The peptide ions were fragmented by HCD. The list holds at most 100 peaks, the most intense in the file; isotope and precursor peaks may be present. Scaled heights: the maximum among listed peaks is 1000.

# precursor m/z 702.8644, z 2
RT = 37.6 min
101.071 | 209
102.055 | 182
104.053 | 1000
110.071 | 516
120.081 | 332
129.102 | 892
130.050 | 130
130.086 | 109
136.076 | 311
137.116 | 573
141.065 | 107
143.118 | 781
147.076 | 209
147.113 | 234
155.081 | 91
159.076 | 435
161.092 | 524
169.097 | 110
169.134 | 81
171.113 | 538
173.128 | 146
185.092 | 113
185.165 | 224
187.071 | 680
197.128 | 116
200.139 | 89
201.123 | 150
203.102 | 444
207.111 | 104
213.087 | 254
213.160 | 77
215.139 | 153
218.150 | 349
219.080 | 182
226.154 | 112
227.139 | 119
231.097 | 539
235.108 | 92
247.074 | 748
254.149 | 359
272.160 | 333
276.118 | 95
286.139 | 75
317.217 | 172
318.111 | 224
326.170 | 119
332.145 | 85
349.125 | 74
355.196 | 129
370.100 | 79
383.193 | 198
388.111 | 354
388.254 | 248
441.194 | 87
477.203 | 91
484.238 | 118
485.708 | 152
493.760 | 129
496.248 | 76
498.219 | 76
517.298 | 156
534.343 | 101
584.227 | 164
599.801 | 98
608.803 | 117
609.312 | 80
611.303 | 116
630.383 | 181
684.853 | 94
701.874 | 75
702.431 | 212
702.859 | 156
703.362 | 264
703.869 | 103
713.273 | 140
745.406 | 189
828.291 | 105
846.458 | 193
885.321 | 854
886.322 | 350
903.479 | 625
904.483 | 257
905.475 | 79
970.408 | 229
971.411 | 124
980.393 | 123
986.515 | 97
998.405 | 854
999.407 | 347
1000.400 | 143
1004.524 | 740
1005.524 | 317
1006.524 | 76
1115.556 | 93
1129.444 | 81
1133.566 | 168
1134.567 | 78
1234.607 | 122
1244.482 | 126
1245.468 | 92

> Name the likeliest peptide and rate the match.
1) GLTETGTDLEAVAK (0.99)

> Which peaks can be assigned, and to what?
102.055 is imm E, 129.102 is y1-H2O+, 130.086 is y1-NH3+, 143.118 is a2+, 147.113 is y1+, 171.113 is b2+, 200.139 is y2-H2O+, 201.123 is y2-NH3+, 218.150 is y2+, 254.149 is b3-H2O+, 272.160 is b3+, 317.217 is y3+, 332.145 is int(TET), 383.193 is b4-H2O+, 388.254 is y4+, 484.238 is b5-H2O+, 493.760 is y10-H2O++, 517.298 is y5+, 608.803 is y12-H2O++, 630.383 is y6+, 702.859 is parent++, 703.362 is parent++ 13C, 703.869 is parent++ 13C2, 745.406 is y7+, 846.458 is y8+, 903.479 is y9+, 904.483 is y9+ 13C, 986.515 is y10-H2O+, 1004.524 is y10+, 1005.524 is y10+ 13C, 1006.524 is y10+ 13C2, 1115.556 is y11-H2O+, 1133.566 is y11+, 1134.567 is y11+ 13C, 1234.607 is y12+

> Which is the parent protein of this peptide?
eIF5-mimic protein 2 (BZW1, Q7L1Q6), residues 39 to 52.

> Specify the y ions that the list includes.
y1, y2, y3, y4, y5, y6, y7, y8, y9, y10, y11 and y12.

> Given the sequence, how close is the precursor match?
With a calculated m/z of 702.8645, the error comes to -0.1 ppm.

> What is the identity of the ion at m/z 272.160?
m/z 272.160 = b3+; the first 3 residues (GLT), charge 1+.